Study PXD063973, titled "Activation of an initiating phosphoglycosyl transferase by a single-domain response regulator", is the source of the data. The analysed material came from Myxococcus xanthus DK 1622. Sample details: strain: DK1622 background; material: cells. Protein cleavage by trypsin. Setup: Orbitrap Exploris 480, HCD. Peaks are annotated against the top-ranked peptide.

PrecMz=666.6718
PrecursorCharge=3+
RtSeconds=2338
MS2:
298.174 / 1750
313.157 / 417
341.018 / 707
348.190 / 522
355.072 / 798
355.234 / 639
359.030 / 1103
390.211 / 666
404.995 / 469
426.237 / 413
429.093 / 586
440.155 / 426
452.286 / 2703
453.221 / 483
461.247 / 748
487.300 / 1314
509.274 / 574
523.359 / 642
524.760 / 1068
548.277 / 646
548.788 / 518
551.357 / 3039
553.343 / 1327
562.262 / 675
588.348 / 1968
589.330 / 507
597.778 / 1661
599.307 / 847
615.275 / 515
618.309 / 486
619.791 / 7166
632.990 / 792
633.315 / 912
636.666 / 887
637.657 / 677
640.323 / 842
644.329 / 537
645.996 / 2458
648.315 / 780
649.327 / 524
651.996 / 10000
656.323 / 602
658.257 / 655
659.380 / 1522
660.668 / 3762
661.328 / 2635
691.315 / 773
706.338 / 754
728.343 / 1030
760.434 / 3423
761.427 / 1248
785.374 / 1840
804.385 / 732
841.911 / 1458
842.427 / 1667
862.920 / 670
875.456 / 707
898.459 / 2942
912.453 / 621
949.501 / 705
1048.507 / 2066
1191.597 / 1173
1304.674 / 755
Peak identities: none made
Sequence: unassigned